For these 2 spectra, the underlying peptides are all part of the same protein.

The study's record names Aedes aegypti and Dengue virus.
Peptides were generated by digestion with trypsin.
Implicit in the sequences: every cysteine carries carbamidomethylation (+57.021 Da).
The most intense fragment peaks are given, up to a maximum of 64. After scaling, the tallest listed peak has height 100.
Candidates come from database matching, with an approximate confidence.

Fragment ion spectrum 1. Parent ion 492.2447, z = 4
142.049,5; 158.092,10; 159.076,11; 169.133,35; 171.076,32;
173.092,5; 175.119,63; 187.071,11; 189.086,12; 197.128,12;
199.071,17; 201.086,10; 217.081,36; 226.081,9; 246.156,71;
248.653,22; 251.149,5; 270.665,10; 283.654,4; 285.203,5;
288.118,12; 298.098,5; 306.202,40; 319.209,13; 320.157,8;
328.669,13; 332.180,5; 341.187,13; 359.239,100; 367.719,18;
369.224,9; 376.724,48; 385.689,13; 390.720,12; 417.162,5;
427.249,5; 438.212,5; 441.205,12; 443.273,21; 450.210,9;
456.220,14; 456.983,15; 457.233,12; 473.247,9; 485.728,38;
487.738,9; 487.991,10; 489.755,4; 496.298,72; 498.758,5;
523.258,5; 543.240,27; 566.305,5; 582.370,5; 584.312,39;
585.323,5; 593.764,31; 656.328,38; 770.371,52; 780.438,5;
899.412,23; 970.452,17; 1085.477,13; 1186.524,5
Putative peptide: (+26.02)-DGTRKPVTDAENCHLAR
Conf.: probable
Other possibilities: none
Matched peaks:
b1 142.049
y1-NH3 158.092
GT internal 159.076
PV-CO internal 169.133
a2 171.076
AE-CO internal 173.092
y1 175.119
DA internal 187.071
TD-CO internal 189.086
PV internal 197.128
b2 199.071
AE internal 201.086
TD internal 217.081
y2 246.156
y4^2 248.653
HL internal 251.149
b5-H2O^2 283.654
RK internal 285.203
TDA internal 288.118
CH internal 298.098
y5-NH3^2 320.157
y5^2 328.669
b6-H2O^2 332.180
b6^2 341.187
y3 359.239
y6^2 385.689
b7^2 390.720
TDAE internal 417.162
b4-H2O 438.212
y7-H2O^2 441.205
GTRK internal 443.273
y7^2 450.210
b4 456.220
y16^4 456.983
y16^4 iso1 457.233
y8^2 485.728
parent-H2O^4 487.738
parent-NH3^4 487.991
b9-H2O^2 489.755
y4 496.298
b9^2 498.758
y9^2 543.240
b5-H2O 566.305
b5 584.312
y10^2 593.764
y5 656.328
y6 770.371
b7 780.438
y7 899.412
y8 970.452
y9 1085.477
y10 1186.524

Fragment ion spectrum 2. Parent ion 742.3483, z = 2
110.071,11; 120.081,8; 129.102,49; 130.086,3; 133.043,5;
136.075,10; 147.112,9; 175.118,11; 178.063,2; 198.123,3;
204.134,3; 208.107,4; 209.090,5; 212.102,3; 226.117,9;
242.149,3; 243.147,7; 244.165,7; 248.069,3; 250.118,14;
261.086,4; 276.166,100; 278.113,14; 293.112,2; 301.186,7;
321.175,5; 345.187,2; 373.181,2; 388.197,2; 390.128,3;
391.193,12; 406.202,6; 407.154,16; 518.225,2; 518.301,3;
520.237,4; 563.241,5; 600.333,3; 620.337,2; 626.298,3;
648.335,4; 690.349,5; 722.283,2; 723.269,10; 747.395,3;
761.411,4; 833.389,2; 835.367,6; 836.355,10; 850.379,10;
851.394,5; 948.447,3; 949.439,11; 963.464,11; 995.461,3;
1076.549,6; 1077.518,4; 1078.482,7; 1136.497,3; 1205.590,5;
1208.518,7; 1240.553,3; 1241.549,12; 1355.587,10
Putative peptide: KNYELLCGDN(+0.98)TR
Conf.: secure
Other possibilities: none
Matched peaks:
C(cam) immonium 133.043
Y immonium 136.075
y1 175.118
b2-NH3 226.117
b2 243.147
NY-CO internal 250.118
y2 276.166
NY internal 278.113
YE internal 293.112
y3-H2O 373.181
b3-H2O 388.197
y3 391.193
NYE internal 407.154
b4-NH3 518.225
NYEL internal 520.237
y5 563.241
a5 620.337
b5 648.335
y6 723.269
b6 761.411
y7 836.355
y8 949.439
y9 1078.482
b10 1208.518
y10 1241.549
y11 1355.587

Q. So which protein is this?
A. Serotransferrin (TF, Q29443, Bos taurus).

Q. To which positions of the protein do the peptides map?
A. KNYELLCGDNTR (244-255), DGTRKPVTDAENCHLAR (591-607).

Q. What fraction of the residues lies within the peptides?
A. Coverage: 29 of 704 residues, 4%.